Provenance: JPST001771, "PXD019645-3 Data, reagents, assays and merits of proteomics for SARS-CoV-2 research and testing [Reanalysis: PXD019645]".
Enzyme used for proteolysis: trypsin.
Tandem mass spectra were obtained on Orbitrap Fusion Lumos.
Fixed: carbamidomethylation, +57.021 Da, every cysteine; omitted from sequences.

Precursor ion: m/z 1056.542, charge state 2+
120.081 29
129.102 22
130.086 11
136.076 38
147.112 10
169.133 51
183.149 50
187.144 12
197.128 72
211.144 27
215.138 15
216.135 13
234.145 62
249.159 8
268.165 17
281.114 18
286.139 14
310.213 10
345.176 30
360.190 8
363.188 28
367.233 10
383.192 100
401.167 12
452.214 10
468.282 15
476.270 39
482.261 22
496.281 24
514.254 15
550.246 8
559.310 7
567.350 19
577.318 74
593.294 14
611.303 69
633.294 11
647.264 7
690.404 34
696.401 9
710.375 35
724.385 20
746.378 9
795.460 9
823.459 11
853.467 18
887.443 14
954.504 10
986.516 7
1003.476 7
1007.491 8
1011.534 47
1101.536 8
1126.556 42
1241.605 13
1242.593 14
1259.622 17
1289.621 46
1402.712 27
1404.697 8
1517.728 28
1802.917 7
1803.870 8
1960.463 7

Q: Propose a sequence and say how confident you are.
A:
  VPLGDLDLYDGTYITLESK (0.99)

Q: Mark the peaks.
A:
* 147.112 = y1
* 234.145 = y2
* 363.188 = y3
* 476.270 = y4
* 577.318 = y5
* 690.404 = y6
* 853.467 = y7
* 954.504 = y8
* 1011.534 = y9
* 1126.556 = y10
* 1289.621 = y11
* 1402.712 = y12
* 1517.728 = y13
* 197.128 = b2
* 310.213 = b3
* 367.233 = b4
* 482.261 = b5
* 710.375 = b7
* 823.459 = b8
* 986.516 = b9
* 1101.536 = b10
* 1259.622 = b12
* 129.102 = y1-18
* 130.086 = y1-17
* 216.135 = y2-18
* 345.176 = y3-18
* 559.310 = y5-18
* 1241.605 = b12-18
* 169.133 = a2
* 795.460 = a8
* 183.149 = int. PL-28
* 187.144 = int. IT-28
* 211.144 = int. PL
* 215.138 = int. IT
* 268.165 = int. PLG
* 286.139 = int. LGD
* 383.192 = int. PLGD
* 401.167 = int. GDLD
* 611.303 = int. PLGDLD
* 136.076 = Imm-Y

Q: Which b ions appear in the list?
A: b2, b3, b4, b5, b7, b8, b9, b10 and b12.

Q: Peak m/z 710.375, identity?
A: The ion b7 accounts for m/z 710.375: the first 7 residues (VPLGDLD), charge 1+.

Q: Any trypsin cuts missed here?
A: Missed sites: 0.

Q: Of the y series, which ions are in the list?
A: y1, y2, y3, y4, y5, y6, y7, y8, y9, y10, y11, y12 and y13.